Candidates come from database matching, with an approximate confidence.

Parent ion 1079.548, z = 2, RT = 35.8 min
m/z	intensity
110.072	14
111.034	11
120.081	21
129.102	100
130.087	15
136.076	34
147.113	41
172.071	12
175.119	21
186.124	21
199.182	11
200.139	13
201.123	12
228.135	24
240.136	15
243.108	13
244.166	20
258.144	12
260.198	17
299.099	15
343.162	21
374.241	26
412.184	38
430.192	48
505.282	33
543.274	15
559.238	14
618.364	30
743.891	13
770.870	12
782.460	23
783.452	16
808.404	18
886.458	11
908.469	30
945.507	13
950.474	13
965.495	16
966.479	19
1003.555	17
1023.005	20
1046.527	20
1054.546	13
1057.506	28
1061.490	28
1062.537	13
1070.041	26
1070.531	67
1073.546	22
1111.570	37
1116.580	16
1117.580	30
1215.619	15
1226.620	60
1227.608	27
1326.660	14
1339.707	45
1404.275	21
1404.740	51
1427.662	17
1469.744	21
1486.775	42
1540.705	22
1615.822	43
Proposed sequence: INDSIEFIDNHEILMNIK
Match probability: 0.50
Also possible: LNDSIEFIDNHEILMNIK (prob. 0.50)
Observed mass: 2157.081 Da
Fragment assignments under the best match: y1 +K at 147.11, y2 +I at 260.20, y3 +N at 374.24, y4 +M at 505.28, y5 +L at 618.36, y10 at 1226.62, y11 +I at 1339.71, y12 +F at 1486.78, y12^2 at 743.89, y13 +E at 1615.82, y13^2 at 808.40, y15^2 +SI at 908.47, y17^2 +ND at 1023.01, b2 +IN at 228.14, b3 +D at 343.16, b4 +S at 430.19, b5 +I at 543.27, b12 at 1427.66, b13^2 +I at 770.87, y1-H2O at 129.10, y1-NH3 at 130.09, y12-NH3 at 1469.74, b4-H2O at 412.18, a2 at 200.14, precursor-H2O^2 at 1070.53, SI internal at 201.12, imm. H at 110.07, imm. F at 120.08

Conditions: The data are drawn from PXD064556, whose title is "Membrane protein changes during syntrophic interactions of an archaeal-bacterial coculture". Organisms in this study: Nitratidesulfovibrio vulgaris str. Hildenborough and Methanococcus maripaludis S2. Experimental condition: treatment: monoculture; material: whole cells; medium: CCMA medium, anaerobic, 37 °C; time: stationary phase. Proteins were digested with trypsin. MS/MS on Orbitrap Exploris 480, fragmentation by HCD.